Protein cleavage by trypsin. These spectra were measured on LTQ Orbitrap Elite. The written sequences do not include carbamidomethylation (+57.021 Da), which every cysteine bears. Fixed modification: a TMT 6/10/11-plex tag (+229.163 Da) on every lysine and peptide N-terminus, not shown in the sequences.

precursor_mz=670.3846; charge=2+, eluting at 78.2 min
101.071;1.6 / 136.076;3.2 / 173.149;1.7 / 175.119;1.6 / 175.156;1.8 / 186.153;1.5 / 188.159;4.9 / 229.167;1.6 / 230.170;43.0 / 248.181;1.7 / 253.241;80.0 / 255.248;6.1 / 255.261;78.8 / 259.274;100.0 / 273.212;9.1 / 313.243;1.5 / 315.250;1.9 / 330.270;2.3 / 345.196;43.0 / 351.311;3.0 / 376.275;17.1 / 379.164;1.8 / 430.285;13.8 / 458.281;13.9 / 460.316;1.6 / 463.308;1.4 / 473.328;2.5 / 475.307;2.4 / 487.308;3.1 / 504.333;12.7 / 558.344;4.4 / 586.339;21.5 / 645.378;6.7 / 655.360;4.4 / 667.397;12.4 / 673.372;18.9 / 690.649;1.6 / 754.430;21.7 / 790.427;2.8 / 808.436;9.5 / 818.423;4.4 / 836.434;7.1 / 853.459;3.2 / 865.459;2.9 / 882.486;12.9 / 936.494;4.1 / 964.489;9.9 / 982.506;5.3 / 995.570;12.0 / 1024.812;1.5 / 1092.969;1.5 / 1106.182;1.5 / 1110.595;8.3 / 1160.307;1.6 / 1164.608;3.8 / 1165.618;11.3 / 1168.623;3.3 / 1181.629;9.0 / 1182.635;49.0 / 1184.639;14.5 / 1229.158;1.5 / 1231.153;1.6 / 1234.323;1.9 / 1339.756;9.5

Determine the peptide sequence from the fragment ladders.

The precursor, m/z 670.3846 with charge state 2+, has neutral mass 1338.755 Da.

y-ion series, C-terminus onward, starting at 19.018 (water plus a proton):
y1 376.275: +357.257 = K(+229.16)
y2 504.333: +128.058 = Q
y3 667.397: +163.064 = Y
y4 754.430: +87.033 = S
y5 882.486: +128.056 = Q
y6 995.570: +113.084 = L/I
Mass difference, last y ion to MH+: 344.19 = D with the terminal +229.16

b series, read from the N-terminus, starting from a proton (1.007):
b1 345.196: +344.189 = D with the terminal +229.16
b2 458.281: +113.085 = L/I
b3 586.339: +128.058 = Q
b4 673.372: +87.033 = S
b5 836.434: +163.062 = Y
b6 964.489: +128.055 = Q
End of the b ladder to MH+ - H2O: 357.26 = K(+229.16)

With a calculated mass of 1338.755 Da, DIQSYQK is the matched peptide. The steps do not tell L from I, so the letters chosen there are not shown by the ladders.

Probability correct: 0.99
Ions assigned:
101.071 imm. Q
136.076 imm. Y
230.170 cleaved tag
345.196 b1
376.275 y1
379.164 internal QSY
430.285 a2
458.281 b2
487.308 y2-NH3
504.333 y2
558.344 a3
586.339 b3
645.378 a4
655.360 b4-H2O
667.397 y3
673.372 b4
754.430 y4
808.436 a5
818.423 b5-H2O
836.434 b5
865.459 y5-NH3
882.486 y5
936.494 a6
964.489 b6
995.570 y6
1339.756 parent